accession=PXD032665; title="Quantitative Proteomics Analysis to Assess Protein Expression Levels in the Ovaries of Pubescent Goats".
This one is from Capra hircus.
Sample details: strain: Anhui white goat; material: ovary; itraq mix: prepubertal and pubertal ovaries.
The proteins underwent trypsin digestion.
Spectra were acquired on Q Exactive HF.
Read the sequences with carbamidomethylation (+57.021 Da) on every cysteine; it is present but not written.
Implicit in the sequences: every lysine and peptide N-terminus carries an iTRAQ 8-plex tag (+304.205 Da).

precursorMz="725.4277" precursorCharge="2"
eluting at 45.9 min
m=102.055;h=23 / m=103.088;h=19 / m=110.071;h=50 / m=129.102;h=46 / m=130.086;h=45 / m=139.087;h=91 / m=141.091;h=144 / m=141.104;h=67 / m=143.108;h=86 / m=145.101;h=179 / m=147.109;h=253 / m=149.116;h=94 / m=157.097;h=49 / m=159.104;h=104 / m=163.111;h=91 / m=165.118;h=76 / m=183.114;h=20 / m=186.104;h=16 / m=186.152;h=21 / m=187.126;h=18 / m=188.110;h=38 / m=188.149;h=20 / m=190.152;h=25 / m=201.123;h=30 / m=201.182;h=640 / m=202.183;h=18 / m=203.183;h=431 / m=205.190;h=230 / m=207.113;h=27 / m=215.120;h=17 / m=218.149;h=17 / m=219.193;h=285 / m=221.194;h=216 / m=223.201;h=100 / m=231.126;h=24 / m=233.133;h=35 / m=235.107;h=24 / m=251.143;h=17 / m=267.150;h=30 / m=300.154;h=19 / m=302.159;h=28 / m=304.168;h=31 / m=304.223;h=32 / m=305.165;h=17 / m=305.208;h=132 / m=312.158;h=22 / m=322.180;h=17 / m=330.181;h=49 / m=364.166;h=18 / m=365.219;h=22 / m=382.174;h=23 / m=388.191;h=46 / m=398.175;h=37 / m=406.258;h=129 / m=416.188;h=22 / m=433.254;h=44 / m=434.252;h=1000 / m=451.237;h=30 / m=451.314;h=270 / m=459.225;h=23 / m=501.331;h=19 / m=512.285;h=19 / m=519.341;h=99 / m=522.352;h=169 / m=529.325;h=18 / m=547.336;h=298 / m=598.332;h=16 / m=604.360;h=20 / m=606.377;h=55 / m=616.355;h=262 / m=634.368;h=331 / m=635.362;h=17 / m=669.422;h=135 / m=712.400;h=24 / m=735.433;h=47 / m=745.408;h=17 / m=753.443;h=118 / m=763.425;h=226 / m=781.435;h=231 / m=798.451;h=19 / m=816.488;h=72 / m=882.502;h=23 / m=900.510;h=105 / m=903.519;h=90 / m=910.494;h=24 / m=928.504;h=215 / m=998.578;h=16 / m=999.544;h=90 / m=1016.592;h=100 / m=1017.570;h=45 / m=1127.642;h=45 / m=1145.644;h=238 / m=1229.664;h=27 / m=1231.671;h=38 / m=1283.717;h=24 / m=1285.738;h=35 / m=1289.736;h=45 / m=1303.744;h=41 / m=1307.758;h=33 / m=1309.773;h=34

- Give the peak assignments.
  y1 = 451.314; y2 = 522.352; y3 = 669.422; y4 = 816.488; y5 = 903.519; b1 = 434.252; b2 = 547.336; b3 = 634.368; b4 = 781.435; b5 = 928.504; b6 = 999.544; b2-H2O = 529.325; b3-H2O = 616.355; b4-H2O = 763.425; b5-H2O = 910.494; a1 = 406.258; a2 = 519.341; a3 = 606.377; a4 = 753.443; a5 = 900.510; int. LS-H2O = 183.114; int. LS = 201.123; int. SF-CO = 207.113; int. SF = 235.107; int. SFF-H2O = 364.166; int. SFF = 382.174; immonium E = 102.055; whole tag = 305.208

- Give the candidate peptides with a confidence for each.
  ELSFFAK
Probability correct: 99%

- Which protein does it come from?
  Isocitrate dehydrogenase [NADP] (IDH1, A0A452F4R6), residues 351 to 357 (other genes whose proteins hold it: 1).

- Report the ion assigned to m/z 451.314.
  Identity of m/z 451.314: y1 - the last residue (K), charge 1+.

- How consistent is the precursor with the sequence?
  We calculate m/z 725.4317, so the error is -5.5 ppm.